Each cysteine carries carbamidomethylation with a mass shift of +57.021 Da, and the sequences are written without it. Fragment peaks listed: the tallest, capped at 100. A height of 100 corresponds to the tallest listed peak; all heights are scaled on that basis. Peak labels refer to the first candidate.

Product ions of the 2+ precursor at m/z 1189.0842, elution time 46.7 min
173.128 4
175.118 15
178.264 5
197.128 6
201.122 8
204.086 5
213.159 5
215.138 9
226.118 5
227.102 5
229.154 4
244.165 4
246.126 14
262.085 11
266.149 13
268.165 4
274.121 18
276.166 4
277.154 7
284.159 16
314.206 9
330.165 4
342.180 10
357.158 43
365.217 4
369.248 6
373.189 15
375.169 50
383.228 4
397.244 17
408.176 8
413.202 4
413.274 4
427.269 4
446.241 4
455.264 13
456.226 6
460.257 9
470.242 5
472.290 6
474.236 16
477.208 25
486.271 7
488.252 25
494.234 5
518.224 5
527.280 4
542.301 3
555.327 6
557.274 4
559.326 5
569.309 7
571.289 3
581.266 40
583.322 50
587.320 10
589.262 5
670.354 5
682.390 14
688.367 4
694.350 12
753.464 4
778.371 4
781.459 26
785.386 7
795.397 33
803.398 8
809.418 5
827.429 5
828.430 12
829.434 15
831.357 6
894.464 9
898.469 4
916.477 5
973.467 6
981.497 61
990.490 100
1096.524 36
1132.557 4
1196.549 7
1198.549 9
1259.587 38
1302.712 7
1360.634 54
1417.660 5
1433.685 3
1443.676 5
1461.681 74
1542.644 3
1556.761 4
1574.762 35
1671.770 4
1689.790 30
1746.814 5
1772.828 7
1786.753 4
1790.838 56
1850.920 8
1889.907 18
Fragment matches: 175.12 = y1, 276.17 = y2, 494.23 = y3, 581.27 = y4, 694.35 = y5, 795.40 = y6, 894.46 = y7, 981.50 = y8, 1096.52 = y9, 1259.59 = y10, 1360.63 = y11, 1461.68 = y12, 1574.76 = y13, 1689.79 = y14, 1790.84 = y15, 1889.91 = y16, 215.14 = b2, 375.17 = b3, 488.25 = b4, 587.32 = b5, 688.37 = b6, 803.40 = b7, 916.48 = b8, 477.21 = y3-NH3, 778.37 = y6-NH3, 1443.68 = y12-H2O, 1556.76 = y13-H2O, 1671.77 = y14-H2O, 1772.83 = y15-H2O, 197.13 = b2-H2O, 357.16 = b3-H2O, 470.24 = b4-H2O, 569.31 = b5-H2O, 670.35 = b6-H2O, 785.39 = b7-H2O, 898.47 = b8-H2O, 460.26 = a4, 559.33 = a5, 173.13 = int VT-CO, 201.12 = int VT, 213.16 = int LV, 246.13 = int CL-CO, 262.09 = int TC, 274.12 = int CL, 314.21 = int LVT, 330.17 = int TDL, 373.19 = int CLV, 474.24 = int TCLV
Call: LTCLVTDLTTYDSVTISW(+31.99)TR
Match confidence: 90%
Other possibilities: none
PTMs: dioxidation on W18
Theoretical neutral mass: 2376.1519 Da
Precursor error: +0.8 ppm
Explained intensity: 64%
Residues whose order the peaks leave open: L1-T2

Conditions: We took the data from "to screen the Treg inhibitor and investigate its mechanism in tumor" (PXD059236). Organism(s): Homo sapiens. Protein digestion was performed with trypsin. Precursors were fragmented using HCD; instrument: Orbitrap Fusion Lumos.